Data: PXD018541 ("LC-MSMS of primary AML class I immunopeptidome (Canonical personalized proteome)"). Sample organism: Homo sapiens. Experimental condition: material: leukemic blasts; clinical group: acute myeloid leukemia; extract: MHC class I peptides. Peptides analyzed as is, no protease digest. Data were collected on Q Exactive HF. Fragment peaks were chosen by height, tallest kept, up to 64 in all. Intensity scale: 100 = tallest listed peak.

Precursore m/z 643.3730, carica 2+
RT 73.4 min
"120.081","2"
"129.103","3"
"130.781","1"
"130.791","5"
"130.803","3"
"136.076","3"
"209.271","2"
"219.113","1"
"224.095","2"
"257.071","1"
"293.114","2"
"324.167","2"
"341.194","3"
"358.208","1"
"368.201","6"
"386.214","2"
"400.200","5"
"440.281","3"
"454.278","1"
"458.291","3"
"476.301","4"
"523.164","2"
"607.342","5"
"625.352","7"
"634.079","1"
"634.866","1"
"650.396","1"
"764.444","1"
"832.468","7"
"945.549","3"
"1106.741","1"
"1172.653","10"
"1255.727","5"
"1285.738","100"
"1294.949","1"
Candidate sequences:
#1 SPRLPVGGFRSL (confidence 0.90)
Mods: none | Monoisotopic mass: 1284.7303 Da | Precursor error: +0.9 ppm | Matched intensity: 61% | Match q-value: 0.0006 | From protein: E3 ubiquitin-protein ligase TRIP12 (TRIP12, Q14669) | Neutral mass: 1284.731 Da | Order taken from the database: S1-R3, P5-V6, F9-L12
Marked peaks:
120.081 → imm. F
324.167 → b3-17
341.194 → b3
358.208 → y3-17
454.278 → b4
634.866 → p-17^2
650.396 → b6
764.444 → b8
832.468 → y8
945.549 → y9
1285.738 → p